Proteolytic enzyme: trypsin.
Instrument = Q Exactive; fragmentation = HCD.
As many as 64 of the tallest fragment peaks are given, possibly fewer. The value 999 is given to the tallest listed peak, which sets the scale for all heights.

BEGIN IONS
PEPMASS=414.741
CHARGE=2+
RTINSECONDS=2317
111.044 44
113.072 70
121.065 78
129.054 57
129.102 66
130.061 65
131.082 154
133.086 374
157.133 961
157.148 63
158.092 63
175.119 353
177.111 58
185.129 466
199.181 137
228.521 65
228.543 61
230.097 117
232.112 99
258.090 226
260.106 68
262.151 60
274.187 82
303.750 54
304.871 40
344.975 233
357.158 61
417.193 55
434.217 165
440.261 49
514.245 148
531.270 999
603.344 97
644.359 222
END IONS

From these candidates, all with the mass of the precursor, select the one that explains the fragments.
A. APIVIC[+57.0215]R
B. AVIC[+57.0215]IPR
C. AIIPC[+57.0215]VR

C - AIIPC[+57.0215]VR. Count the b and y ions that match: 1 for A, 1 for B and 6 for C.

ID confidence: 99%
Annotation: 531.27 y4, 157.13 a2, 185.13 b2, 175.12 y1, 258.09 int. PC[+57.0215], 644.36 y5, 434.22 y3, 514.25 y4-NH3, 230.10 int. PC[+57.0215]-CO, 232.11 int. C[+57.0215]V-CO, 274.19 y2, 260.11 int. C[+57.0215]V, 158.09 y1-NH3, 357.16 int. PC[+57.0215]V, 417.19 y3-NH3